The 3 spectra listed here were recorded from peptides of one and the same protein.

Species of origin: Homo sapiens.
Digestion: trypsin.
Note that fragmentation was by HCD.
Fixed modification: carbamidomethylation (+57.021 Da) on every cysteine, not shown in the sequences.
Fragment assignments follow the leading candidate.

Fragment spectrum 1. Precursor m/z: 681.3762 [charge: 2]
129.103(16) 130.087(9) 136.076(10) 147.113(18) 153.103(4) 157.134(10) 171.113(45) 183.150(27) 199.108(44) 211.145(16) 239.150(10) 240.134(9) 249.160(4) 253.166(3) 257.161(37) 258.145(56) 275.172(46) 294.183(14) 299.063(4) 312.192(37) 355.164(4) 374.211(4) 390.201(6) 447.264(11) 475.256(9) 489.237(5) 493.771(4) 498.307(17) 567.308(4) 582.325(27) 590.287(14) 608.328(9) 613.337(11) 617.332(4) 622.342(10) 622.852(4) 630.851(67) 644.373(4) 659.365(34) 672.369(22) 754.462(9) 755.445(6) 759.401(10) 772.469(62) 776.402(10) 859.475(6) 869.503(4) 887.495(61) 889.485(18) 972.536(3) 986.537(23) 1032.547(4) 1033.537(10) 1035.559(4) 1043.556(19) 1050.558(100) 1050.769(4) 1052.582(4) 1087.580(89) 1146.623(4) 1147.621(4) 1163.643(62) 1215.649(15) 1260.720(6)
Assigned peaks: 147.11 = y1 | 275.17 = y2 | 390.20 = y3 | 772.47 = y6 | 887.50 = y7 | 1050.56 = y8 | 1163.64 = y9 | 582.33 = y9^2 | 630.85 = y10^2 | 199.11 = b2 | 312.19 = b3 | 475.26 = b4 | 590.29 = b5 | 859.48 = b7 | 1087.58 = b9 | 1215.65 = b10 | 608.33 = b10^2 | 129.10 = y1-18 | 130.09 = y1-17 | 257.16 = y2-18 | 258.15 = y2-17 | 754.46 = y6-18 | 755.45 = y6-17 | 1032.55 = y8-18 | 1033.54 = y8-17 | 1146.62 = y9-17 | 622.34 = y10-17^2 | 294.18 = b3-18 | 171.11 = a2 | 447.26 = a4 | 672.37 = precursor-18^2 | 183.15 = internal PL-28 | 211.15 = internal PL | 374.21 = internal PLY | 489.24 = internal PLYD | 498.31 = internal DLRI | 136.08 = Imm-Y | 1147.62 = y9-17+i
Candidates, best first:
1. TPLYDLRIDQK (prob. 0.99)

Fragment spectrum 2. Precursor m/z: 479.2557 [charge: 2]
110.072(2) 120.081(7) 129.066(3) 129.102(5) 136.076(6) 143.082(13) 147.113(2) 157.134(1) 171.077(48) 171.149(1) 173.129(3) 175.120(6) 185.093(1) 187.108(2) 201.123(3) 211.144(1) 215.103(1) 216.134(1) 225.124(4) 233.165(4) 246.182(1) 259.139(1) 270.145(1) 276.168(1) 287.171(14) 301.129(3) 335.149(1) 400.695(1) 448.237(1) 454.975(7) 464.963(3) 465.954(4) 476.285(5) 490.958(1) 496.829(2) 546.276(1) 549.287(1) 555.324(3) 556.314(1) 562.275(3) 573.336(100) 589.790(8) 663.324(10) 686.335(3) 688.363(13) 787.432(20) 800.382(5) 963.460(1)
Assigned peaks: 175.12 = y1 | 276.17 = y2 | 476.29 = y4 | 573.34 = y5 | 287.17 = y5^2 | 688.36 = y6 | 787.43 = y7 | 171.08 = b1 | 270.15 = b2 | 259.14 = y2-17 | 555.32 = y5-18 | 556.31 = y5-17 | 143.08 = a1 | 173.13 = internal SI-28 | 185.09 = internal PS | 187.11 = internal VD-28 | 201.12 = internal SI | 215.10 = internal VD
Candidates, best first:
1. (ac)-QVDPSITR (prob. 0.99)

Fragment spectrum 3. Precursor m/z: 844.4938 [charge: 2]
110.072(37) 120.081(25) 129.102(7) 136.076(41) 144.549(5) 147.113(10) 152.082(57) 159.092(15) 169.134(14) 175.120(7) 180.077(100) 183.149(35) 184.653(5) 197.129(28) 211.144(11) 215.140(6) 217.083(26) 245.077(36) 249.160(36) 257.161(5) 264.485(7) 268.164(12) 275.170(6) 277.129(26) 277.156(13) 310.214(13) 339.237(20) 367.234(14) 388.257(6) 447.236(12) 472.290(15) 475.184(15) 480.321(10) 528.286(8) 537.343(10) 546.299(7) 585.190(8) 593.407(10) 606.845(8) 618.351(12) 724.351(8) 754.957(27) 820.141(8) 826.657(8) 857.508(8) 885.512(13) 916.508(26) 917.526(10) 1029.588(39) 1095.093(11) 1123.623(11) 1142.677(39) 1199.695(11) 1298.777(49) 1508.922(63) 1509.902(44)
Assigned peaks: 147.11 = y1 | 275.17 = y2 | 388.26 = y3 | 618.35 = y5 | 916.51 = y8 | 1029.59 = y9 | 1142.68 = y10 | 1298.78 = y12 | 1508.92 = y14 | 754.96 = y14^2 | 180.08 = b1 | 277.13 = b2 | 447.24 = b4 | 546.30 = b5 | 129.10 = y1-18 | 257.16 = y2-18 | 528.29 = b5-18 | 152.08 = a1 | 183.15 = internal PI-28 | 197.13 = internal IT-18 | 211.14 = internal PI | 215.14 = internal IT | 268.16 = internal PIG | 367.23 = internal PIGV | 480.32 = internal PIGVL | 593.41 = internal PIGVLL | 110.07 = Imm-H
Candidates, best first:
1. (ac)-HPIGVLLNAITELQK (prob. 0.99)

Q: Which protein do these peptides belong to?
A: Protein MEMO1 (MEMO1, Q9Y316).

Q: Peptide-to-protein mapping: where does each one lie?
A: QVDPSITR (65-72), TPLYDLRIDQK (98-108), HPIGVLLNAITELQK (247-261).

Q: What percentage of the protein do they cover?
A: 11% of the sequence (34 out of 297 residues).